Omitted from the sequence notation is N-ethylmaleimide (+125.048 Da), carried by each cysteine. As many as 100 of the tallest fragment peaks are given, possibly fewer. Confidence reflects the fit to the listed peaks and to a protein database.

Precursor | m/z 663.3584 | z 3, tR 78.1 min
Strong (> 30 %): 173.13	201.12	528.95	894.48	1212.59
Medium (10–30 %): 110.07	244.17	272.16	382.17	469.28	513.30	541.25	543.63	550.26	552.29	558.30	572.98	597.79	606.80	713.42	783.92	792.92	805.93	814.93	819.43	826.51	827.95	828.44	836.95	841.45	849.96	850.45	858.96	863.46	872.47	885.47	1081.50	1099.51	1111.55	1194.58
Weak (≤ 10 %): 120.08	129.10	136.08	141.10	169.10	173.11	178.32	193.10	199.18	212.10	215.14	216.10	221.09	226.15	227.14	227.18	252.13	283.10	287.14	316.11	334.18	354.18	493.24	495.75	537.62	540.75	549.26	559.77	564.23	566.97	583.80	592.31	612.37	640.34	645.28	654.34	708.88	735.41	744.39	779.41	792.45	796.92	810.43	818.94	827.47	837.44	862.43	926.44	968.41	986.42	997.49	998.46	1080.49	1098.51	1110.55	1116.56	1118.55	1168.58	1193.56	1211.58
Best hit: SLAPATVLEQQLTVPTAPK, carrying an aluminium ion in place of three protons (+23.958 Da) at an undetermined site
Match confidence: about even, 40%
Neutral mass: 1987.053 Da
Annotation: y2 +PK 244.17, y5 +PTA 513.30, y6 +V 612.37, y7 +T 713.42, y8 +L 826.51, y15 2+ 810.43, y16 2+ +P 858.96, y16 3+ 572.98, y17 2+ +A 894.48, b2 +SL 201.12, b3 +A 272.16, y1-H2O 129.10, y2-H2O 226.15, y2-NH3 227.14, y16-H2O 2+ 849.96, y16-NH3 2+ 850.45, y17-H2O 2+ 885.47, a2 173.13

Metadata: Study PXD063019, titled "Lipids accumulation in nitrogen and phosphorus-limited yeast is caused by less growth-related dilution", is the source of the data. Species listed for the study: Yarrowia lipolytica and Rhodotorula toruloides. Digestion protease: trypsin. Fragmentation type: HCD.